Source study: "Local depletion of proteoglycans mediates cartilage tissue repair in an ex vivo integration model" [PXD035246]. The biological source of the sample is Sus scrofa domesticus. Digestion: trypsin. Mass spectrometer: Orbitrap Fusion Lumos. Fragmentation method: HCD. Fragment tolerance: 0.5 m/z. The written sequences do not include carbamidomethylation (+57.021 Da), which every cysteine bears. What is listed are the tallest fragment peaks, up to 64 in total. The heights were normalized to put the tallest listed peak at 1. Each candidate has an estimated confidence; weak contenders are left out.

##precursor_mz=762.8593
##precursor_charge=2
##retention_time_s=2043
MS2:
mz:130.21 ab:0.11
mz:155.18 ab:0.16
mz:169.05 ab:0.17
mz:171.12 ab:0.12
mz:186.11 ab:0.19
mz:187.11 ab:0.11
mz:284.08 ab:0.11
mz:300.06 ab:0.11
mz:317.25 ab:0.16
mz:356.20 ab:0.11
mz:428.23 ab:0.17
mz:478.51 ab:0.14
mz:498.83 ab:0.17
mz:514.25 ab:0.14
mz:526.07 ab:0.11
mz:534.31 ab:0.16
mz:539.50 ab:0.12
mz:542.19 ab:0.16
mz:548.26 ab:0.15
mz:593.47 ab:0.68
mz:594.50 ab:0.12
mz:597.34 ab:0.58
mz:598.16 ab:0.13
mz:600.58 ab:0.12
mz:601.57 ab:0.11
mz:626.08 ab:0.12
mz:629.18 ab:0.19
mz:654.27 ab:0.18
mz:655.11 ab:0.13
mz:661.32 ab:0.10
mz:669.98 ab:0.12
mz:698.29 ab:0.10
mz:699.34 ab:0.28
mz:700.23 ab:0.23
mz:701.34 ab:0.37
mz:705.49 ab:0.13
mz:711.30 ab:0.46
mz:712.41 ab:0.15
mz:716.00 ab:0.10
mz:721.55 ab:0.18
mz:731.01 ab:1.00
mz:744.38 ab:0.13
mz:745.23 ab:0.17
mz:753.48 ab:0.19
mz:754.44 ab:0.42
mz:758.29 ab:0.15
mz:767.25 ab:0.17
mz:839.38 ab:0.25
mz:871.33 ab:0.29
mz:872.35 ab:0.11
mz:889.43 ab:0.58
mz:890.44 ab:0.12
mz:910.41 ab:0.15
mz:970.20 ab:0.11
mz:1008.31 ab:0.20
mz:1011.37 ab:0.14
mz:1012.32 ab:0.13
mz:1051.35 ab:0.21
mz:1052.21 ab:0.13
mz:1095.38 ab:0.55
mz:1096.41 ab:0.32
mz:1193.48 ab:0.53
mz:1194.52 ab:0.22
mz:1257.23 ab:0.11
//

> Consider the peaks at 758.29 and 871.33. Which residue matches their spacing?
The two peaks differ by 113.04; this matches leucine or isoleucine (L/I), residue mass 113.08.

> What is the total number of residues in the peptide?
The peptide is 13 residues long.

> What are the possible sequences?
DASDQHIEDVM[+15.9949]LK[+8.0142] [0.99]

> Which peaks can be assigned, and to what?
ion	m/z
y1+	155.18
y4+	514.25
y5+	629.18
y6+	758.29
y7+	871.33
y8+	1008.31
y11++	669.98
y12++	705.49
b6+	654.27
b7+	767.25
b9+	1011.37
b11+	1257.23
b2-H2O+	169.05
y7+ iso1	872.35

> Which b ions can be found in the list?
b6, b7, b9 and b11.

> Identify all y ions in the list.
y1, y4, y5, y6, y7, y8, y11 and y12.